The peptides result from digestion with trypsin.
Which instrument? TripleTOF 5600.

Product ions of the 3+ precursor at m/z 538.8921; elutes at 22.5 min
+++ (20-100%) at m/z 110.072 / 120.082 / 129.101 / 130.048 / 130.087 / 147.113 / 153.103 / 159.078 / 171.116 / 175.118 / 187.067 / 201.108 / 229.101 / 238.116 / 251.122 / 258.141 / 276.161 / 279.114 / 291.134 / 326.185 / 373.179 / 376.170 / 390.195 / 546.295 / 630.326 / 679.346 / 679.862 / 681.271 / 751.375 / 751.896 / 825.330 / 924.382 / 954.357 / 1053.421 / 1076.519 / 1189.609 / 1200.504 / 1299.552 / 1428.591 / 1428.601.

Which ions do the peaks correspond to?
y1 at 147.11, y3 at 390.20, y5 at 546.30, y6 at 954.36, y7 at 1053.42, y8 at 1200.50, y10 at 1428.59, y1-18 at 129.10, y1-17 at 130.09, y2-18 at 258.14, y3-17 at 373.18, a2 at 159.08, int PMF at 376.17, imm. F at 120.08

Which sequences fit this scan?
DAPMFVC[Glutathione]GVNEK (prob. 90%)

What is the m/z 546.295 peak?
Assignment for m/z 546.295: y5, i.e. the last 5 residues (GVNEK), charge 1+.

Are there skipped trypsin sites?
Missed sites: 0.

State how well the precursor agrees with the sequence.
The error is +1.3 ppm relative to the theoretical m/z of 538.8914.